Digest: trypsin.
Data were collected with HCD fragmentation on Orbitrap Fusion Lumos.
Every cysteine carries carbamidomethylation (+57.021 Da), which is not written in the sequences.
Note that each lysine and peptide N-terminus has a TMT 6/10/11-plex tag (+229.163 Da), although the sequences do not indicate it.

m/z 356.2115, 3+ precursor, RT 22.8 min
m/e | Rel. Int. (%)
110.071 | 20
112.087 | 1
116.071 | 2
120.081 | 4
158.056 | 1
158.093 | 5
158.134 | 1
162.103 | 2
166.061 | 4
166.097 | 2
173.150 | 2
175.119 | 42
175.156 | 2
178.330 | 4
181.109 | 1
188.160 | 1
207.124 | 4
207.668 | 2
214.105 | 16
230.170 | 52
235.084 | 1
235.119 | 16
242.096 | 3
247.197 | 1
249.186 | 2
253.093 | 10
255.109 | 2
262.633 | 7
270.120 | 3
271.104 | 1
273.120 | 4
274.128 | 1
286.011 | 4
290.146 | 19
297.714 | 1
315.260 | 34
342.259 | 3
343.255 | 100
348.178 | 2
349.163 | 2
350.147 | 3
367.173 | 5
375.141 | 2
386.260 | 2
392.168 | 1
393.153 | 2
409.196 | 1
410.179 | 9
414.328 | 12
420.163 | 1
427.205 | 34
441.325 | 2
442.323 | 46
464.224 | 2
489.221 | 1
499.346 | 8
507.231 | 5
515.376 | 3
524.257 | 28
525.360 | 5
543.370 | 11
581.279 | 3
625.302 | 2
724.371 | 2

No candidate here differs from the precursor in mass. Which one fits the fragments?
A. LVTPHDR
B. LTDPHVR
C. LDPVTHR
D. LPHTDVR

Answer: A

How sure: 99%
Peak assignments:
y1: 175.119
y2: 290.146
y3: 427.205
y3++: 214.105
y4: 524.257
y4++: 262.633
y5: 625.302
y6: 724.371
b1: 343.255
b2: 442.323
b3: 543.370
y1-NH3: 158.093
y2-NH3: 273.120
y3-H2O: 409.196
y3-NH3: 410.179
y4-NH3: 507.231
b3-H2O: 525.360
a1: 315.260
a2: 414.328
a3: 515.376
internal-PH-CO: 207.124
internal-PH: 235.119
internal-HD: 253.093
internal-PHD: 350.147
Imm-H: 110.071
Imm-R-NH3: 112.087
tag ion: 230.170